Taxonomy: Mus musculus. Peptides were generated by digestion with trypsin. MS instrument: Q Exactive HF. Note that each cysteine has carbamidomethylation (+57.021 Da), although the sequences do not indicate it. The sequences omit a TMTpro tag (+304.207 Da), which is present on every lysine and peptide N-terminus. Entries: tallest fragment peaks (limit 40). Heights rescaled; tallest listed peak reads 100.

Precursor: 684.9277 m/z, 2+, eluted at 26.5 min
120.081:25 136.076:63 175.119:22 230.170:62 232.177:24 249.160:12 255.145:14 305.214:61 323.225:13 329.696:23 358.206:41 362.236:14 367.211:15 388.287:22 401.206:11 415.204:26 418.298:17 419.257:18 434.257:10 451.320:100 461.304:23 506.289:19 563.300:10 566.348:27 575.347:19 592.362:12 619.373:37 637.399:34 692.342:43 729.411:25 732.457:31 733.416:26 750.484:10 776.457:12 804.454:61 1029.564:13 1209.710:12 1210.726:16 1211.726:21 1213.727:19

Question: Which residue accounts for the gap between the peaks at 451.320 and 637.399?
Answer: Observed difference: 186.079. Matching residue: tryptophan (W). Residue mass: 186.079.

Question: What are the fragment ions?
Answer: y1 451.320, y2 637.399, y3 750.484, b1 362.236, b4 619.373, b5 732.457, tag ion 305.214

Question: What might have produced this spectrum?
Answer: GLSGIWK (prob. 0.98)
Likely interfering peptide: GVNTGAVGSYIYDK (3+, m/z 684.71): b2 461.304, y2 566.348, b3 575.347, y3 729.411, b5 733.416, b6 804.454